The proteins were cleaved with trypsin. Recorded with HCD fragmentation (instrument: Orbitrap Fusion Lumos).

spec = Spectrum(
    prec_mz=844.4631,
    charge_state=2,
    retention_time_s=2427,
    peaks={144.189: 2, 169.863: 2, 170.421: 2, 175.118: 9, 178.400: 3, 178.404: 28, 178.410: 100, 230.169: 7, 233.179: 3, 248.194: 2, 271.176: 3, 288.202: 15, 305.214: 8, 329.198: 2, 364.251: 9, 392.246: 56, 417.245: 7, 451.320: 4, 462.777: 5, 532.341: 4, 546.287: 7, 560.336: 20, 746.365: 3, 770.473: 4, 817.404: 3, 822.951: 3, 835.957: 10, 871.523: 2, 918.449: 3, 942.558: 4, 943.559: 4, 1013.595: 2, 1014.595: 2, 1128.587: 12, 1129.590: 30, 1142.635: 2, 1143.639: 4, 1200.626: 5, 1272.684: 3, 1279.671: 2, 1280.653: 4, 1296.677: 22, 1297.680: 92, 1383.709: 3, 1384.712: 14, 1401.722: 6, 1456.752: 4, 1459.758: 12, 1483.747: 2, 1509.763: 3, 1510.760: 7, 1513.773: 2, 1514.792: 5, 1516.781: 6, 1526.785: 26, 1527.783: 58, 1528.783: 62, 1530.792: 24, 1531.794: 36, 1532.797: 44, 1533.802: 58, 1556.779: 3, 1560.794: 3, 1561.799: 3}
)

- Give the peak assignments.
  175.12 = y1, 288.20 = y2, 417.25 = y3, 546.29 = y4, 746.37 = y6, 817.40 = y7, 918.45 = y8, 1128.59 = y10, 1296.68 = y12, 392.25 = b1, 560.34 = b3, 770.47 = b5, 871.52 = b6, 942.56 = b7, 1013.60 = b8, 1142.64 = b9, 271.18 = y2-NH3, 364.25 = a1, 532.34 = a3, 305.21 = intact tag, 943.56 = b7 M+1, 1014.60 = b8 M+1

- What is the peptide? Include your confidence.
  [TMTpro]-SPAPLTAAEEELR
Certainty: very strong, 99%

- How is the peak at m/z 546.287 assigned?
  Peak at m/z 546.287, assigned y4: the last 4 residues (EELR), charge 1+.